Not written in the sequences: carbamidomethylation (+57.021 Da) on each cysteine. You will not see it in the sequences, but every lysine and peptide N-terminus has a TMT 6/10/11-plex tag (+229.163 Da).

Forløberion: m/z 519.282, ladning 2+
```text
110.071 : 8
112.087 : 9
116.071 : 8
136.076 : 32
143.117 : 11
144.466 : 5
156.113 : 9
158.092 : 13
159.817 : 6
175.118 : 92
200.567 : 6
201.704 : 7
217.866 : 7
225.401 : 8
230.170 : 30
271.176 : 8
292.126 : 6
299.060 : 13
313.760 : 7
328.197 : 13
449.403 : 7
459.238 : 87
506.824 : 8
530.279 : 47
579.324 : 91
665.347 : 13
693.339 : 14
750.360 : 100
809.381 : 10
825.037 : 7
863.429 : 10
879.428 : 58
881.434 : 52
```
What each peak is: y1 +R (175.118); y5 (579.324); b3 +GGD (459.238); b4 +A (530.279); b5 +Y (693.339); b6 +G (750.360); y1-NH3 (158.092); y2-NH3 (271.176); y3-NH3 (328.197); a5 (665.347); internal AYG (292.126); imm R-NH3 (112.087); imm Y (136.076); intact tag (230.170)
Top hit: GGDAYGLR (confidence 0.98)
Modifications: only the fixed ones
Backbone bonds with an ion: 5 of 7
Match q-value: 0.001

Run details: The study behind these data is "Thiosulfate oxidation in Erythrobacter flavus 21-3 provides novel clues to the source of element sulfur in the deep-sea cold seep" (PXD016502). Organism(s): Qipengyuania flava. The protease here was trypsin. These are HCD spectra acquired on Q Exactive Plus.